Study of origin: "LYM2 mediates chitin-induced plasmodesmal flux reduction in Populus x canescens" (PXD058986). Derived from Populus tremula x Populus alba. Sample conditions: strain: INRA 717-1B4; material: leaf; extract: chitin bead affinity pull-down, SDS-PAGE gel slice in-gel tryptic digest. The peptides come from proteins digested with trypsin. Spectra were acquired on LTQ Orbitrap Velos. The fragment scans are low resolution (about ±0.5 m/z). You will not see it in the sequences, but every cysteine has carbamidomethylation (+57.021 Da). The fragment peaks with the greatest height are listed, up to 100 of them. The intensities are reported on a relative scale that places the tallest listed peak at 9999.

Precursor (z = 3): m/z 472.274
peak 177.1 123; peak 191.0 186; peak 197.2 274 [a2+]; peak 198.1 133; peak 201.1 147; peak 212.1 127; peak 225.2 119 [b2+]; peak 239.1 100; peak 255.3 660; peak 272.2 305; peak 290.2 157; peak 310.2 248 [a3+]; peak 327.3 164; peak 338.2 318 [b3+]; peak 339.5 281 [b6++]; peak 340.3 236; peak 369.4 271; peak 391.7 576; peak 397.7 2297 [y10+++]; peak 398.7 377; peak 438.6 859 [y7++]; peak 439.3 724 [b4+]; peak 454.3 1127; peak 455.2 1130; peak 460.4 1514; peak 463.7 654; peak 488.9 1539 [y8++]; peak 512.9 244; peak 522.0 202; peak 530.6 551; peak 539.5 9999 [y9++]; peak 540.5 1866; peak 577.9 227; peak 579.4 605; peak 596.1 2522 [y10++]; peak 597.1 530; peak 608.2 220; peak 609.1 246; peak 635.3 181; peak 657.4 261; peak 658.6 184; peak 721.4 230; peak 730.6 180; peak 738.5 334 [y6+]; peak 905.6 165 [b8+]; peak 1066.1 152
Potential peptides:
1. (pyro)-QIITTHIDILHK | 99%
Calculated mass: 1413.7980 Da; Intensity explained: 59%; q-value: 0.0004; Residues whose order the peaks leave open: Q1-I2, I7-D8, I9-K12